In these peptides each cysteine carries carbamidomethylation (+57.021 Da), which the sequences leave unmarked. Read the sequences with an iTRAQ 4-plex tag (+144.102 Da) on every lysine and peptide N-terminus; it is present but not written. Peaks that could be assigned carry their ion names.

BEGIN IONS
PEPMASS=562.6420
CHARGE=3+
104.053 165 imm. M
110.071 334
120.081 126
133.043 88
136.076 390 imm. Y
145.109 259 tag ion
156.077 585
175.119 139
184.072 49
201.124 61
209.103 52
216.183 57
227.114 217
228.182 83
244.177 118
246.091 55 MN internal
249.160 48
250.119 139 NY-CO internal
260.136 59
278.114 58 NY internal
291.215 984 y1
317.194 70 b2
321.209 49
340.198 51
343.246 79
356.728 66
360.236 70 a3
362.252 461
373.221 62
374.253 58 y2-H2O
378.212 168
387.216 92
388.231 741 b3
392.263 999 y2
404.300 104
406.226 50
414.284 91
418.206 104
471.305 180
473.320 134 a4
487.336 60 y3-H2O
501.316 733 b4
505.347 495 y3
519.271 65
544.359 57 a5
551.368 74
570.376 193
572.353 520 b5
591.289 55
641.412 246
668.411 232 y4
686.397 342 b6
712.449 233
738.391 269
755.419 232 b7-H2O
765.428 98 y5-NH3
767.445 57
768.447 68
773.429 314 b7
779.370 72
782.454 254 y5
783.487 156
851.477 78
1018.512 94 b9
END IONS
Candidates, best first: {"TAAIANSMNYLTK": "confident, 99%"}
Chemical formula: C68[13C]6H124N18[15N]2O22S
Calculated mass: 1684.9062 Da
Error: -1.2 ppm
Cleavages seen: 11 of 12
Source protein: UDP-glucose:glycoprotein glucosyltransferase 1 (Uggt1, Q6P5E4)
Organism: Mus musculus
Neutral mass: 1684.904 Da
Residues whose order the peaks leave open: T1-A2

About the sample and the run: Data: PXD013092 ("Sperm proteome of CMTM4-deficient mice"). This sample is of Mus musculus origin. Recorded for this sample: material: sperm; itraq mix: Cmtm4 knockout and wild type. The proteins had been digested by trypsin. Data acquired on Q Exactive.